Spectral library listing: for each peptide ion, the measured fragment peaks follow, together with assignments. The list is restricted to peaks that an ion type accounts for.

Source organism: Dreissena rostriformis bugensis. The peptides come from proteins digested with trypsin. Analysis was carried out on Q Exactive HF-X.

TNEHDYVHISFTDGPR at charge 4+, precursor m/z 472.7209
102.0553	8	immonium E
110.0716	69	immonium H
120.0810	56	immonium F
136.0758	20	immonium Y
173.1286	6	internal IS-CO
175.1192	42	y1
201.1239	13	internal IS
216.0984	9	b2
251.1503	6	internal HI
255.1450	7	y2-NH3
272.1716	12	y2
312.1659	8	y3-NH3
329.1929	100	y3
426.2108	7	y4-H2O
444.2196	31	y4
489.7046	6	b8-H2O++
490.2052	6	b8-NH3++
498.7109	26	b8++
515.2272	6	internal HDYV
527.2585	5	y5-H2O
545.2661	8	y5
555.2523	6	b9++
589.7638	19	b10-H2O++
598.7745	10	b10++
692.3323	7	y6
760.2906	9	b6
761.3596	11	y7-H2O
779.3597	15	y7
841.3459	6	b7-H2O
859.3474	18	b7
892.4477	6	y8
996.4136	6	b8
Chance of being right: 0.99

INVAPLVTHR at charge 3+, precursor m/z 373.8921
110.0715	14	immonium H
175.1192	82	y1
200.1396	11	a2
211.1080	10	b2-NH3
228.1347	40	b2
282.1823	16	internal APL
285.1563	15	internal NVA
312.1779	20	y2
327.2036	10	b3
361.7188	51	y6++
413.2253	67	y3
512.2939	94	y4
625.3786	53	y5
722.4309	100	y6
793.4671	37	y7
Chance of being right: 0.99

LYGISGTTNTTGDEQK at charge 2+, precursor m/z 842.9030
101.0714	3	immonium Q
129.1024	7	y1-H2O
130.0869	4	y1-NH3
136.0756	43	immonium Y
143.1179	18	internal GI-CO
147.1125	7	y1
171.1129	6	internal GI
201.1236	5	internal IS
221.0923	8	internal YG
249.1598	70	a2
257.1609	6	y2-H2O
258.1438	16	y2-NH3
275.1709	7	y2
277.1547	53	b2
306.1833	6	a3
334.1760	100	b3
386.2040	10	y3-H2O
403.1465	3	internal TGDE
404.2144	8	y3
421.2100	5	internal YGIS
519.2358	7	y4
576.2615	27	y5
610.7739	3	y12-H2O++
660.2890	3	y6-NH3
677.3103	25	y6
778.3561	20	y7
892.3992	19	y8
975.4353	3	y9-H2O
976.4113	7	y9-NH3
993.4468	23	y9
1094.4960	13	y10
1151.5159	33	y11
1220.5433	15	y12-H2O
1221.5300	11	y12-NH3
1238.5479	74	y12
1351.6376	5	y13
1390.6541	3	y14-H2O
1408.6538	19	y14
Chance of being right: 0.99